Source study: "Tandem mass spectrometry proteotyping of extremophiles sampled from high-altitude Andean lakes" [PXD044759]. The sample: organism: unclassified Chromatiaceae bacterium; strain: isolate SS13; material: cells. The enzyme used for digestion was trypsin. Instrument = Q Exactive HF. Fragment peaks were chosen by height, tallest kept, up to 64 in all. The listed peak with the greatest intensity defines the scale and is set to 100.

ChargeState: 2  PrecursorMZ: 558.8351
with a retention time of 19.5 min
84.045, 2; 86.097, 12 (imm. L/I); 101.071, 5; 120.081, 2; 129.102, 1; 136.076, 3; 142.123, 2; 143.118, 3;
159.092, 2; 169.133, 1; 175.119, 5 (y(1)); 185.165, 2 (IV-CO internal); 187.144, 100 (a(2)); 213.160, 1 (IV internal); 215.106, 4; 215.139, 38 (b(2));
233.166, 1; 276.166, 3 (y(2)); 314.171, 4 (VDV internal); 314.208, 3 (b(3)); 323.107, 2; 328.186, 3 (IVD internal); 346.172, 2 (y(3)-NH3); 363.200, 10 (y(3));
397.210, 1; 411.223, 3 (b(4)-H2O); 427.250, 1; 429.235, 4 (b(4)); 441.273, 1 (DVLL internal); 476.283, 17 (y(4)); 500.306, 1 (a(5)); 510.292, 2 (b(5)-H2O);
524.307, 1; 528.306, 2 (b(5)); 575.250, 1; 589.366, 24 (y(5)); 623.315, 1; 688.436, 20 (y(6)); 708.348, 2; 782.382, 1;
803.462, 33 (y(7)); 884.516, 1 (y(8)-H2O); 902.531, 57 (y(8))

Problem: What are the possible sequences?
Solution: TIVDVLLSTR
Confidence in the match: secure